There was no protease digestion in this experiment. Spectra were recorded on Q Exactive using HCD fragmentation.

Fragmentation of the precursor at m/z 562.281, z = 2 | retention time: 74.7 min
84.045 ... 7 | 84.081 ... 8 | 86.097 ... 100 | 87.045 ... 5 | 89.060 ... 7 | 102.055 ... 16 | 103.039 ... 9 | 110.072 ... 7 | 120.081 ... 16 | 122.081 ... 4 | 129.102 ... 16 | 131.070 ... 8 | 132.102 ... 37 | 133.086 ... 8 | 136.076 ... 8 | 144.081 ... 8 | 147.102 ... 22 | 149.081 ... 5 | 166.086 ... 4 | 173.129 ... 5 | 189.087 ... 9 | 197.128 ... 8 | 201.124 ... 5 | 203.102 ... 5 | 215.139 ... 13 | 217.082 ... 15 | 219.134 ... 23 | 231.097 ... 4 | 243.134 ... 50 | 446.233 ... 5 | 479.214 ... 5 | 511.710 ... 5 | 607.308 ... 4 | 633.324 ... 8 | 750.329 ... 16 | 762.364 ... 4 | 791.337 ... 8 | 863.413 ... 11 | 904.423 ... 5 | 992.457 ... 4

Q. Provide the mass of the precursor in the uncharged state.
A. 1122.547 Da, found by subtracting 1.00728 from the m/z and multiplying the difference by 2.

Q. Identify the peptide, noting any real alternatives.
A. {"TEKEDFIEL": "99%"}

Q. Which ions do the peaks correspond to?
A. 132.102 y_1, 231.097 b_2, 750.329 b_6, 863.413 b_7, 992.457 b_8, 243.134 y_2-H2O, 203.102 a_2, 84.045 immonium E-H2O, 84.081 immonium K-NH3, 86.097 immonium L/I, 102.055 immonium E, 120.081 immonium F

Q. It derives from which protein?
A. Glucocorticoid receptor (NR3C1, P04150), residues 278 to 286.

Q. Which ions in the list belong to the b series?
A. b2, b6, b7 and b8.

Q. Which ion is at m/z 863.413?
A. The signal at m/z 863.413 is annotated b_7: the first 7 residues (TEKEDFI), charge 1+.

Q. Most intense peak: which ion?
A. The identity of the m/z 86.097 peak is immonium L/I: the immonium ion of leucine or isoleucine.